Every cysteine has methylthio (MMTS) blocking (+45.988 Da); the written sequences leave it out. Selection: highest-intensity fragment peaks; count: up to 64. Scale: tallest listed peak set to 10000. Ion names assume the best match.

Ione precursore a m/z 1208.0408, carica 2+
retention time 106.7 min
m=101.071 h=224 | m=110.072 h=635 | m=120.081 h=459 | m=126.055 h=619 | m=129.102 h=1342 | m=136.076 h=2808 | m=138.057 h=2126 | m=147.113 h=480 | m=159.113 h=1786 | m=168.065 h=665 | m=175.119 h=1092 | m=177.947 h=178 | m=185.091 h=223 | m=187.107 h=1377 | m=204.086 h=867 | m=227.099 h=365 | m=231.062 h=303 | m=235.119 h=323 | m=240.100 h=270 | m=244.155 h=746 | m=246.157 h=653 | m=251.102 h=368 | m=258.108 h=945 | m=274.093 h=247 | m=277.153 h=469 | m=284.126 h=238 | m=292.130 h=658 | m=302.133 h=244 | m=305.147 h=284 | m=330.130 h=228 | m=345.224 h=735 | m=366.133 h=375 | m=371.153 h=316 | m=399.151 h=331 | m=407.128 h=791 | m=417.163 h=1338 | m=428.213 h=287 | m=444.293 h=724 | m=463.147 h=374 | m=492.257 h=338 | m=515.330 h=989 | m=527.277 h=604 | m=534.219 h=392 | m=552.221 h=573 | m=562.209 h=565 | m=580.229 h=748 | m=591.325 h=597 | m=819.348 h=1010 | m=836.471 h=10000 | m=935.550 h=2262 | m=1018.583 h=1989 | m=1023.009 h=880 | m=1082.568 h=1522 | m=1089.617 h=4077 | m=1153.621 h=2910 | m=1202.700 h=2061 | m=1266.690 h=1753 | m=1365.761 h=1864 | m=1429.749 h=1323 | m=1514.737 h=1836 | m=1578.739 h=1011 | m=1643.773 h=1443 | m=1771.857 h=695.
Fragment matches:
175.119,y1 +R
246.157,y2 +A
345.224,y3 +V
444.293,y4 +V
515.330,y5 +A
836.471,y8 +PSH
935.550,y9 +V
1082.568,y10 +M[Oxidation]
1153.621,y11 +A
1266.690,y12 +L
1429.749,y13 +Y
1578.739,y14 +C
187.107,b2 +SV
302.133,b3 +D
417.163,b4 +D
580.229,b5 +Y
1018.583,y10-CH4SO
1089.617,y11-CH4SO
1202.700,y12-CH4SO
1365.761,y13-CH4SO
1771.857,y16-CH4SO
284.126,b3-H2O
399.151,b4-H2O
562.209,b5-H2O
159.113,a2
185.091,int PS
231.062,int DD
240.100,int QE-H2O
258.108,int QE
277.153,int YL
292.130,int YQ
330.130,int VDD
492.257,int PSHAV
591.325,int PSHAVV
101.071,Imm-Q
110.072,Imm-H
136.076,Imm-Y
Top hit: SVDDYQECYLAM[Oxidation]VPSHAVVAR
Confidence: 0.99
Chemical formula: C103H159N27O34S3
Calculated monoisotopic mass: 2414.0705 Da
Error: -1.4 ppm
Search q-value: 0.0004
Source protein: Serotransferrin (TF, Q29443)
Measured neutral mass: 2414.067 Da
Residues whose order the peaks leave open: S1-V2, Q6-E7, P14-H16

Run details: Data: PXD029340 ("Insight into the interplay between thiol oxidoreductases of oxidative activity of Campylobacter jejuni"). The biological source of the sample is Campylobacter jejuni subsp. jejuni 81116. The sample: strain: 81116; genome: CP000814; material: cells; extract: periplasmic proteins (osmotic shock, TCA precipitation); medium: BHI with 5% fetal bovine serum; time: 16-18 h; setting: microaerobic, 37 °C. The digest was prepared with trypsin. Mass spectrometer: Q Exactive.